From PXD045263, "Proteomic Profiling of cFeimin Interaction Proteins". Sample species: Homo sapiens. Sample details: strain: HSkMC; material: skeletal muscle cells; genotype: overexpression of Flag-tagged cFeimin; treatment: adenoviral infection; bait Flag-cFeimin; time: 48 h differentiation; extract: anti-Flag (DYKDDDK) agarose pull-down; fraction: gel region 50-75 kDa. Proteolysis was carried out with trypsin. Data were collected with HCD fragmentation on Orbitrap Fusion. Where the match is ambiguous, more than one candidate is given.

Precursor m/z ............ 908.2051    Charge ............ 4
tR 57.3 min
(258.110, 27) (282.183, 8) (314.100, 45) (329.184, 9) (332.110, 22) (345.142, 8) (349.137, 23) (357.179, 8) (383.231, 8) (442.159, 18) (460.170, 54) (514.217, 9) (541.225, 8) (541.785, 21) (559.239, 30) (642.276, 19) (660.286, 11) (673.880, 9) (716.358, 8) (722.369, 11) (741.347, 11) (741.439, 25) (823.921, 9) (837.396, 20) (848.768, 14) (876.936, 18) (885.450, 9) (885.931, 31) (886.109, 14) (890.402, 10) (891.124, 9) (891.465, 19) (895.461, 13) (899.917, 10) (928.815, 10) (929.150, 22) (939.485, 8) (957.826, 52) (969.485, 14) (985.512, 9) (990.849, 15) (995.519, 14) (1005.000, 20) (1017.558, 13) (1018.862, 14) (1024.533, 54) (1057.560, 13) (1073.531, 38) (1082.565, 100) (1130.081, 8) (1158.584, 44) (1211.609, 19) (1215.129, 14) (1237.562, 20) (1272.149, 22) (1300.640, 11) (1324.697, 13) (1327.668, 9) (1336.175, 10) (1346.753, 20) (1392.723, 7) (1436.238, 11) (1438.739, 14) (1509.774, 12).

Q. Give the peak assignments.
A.
internal EQ	258.11
b3-H2O	314.10
internal QVT	329.18
b3	332.11
internal SEQ	345.14
internal EQV	357.18
b4-H2O	442.16
b4	460.17
b5-H2O	541.23
y9(2+)	541.79
b5	559.24
b6-H2O	642.28
b6	660.29
b7-H2O	741.35
y6	741.44
y14(2+)	823.92
y24(3+)	891.12
y24(3+) 13C	891.47
y25(3+)	928.82
y25(3+) 13C	929.15
y26(3+)	957.83
y17(2+)	969.49
y8	985.51
y27(3+)	990.85
y18(2+)	1005.00
y28(3+)	1024.53
y29(3+)	1057.56
y19(2+)	1073.53
y9	1082.57
y20(2+)	1130.08
y21(2+)	1158.58
y10	1211.61
y22(2+)	1215.13
y23(2+)	1272.15
y11	1324.70
y24-NH3(2+)	1327.67
y24(2+)	1336.18
y25(2+)	1392.72
y26(2+)	1436.24
y12	1438.74
y13	1509.77

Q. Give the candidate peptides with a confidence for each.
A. DSEQVTVSLQNLGIHAGAYHANLEPEDKTTVHR [confident]

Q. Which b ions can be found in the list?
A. b3, b4, b5 and b6.

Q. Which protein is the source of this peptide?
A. ATP-dependent DNA helicase Q1 (RECQL, P46063), residues 326 to 358.

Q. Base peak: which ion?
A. The signal at m/z 1082.565 corresponds to y9, namely the last 9 residues (PEDKTTVHR), charge 1+.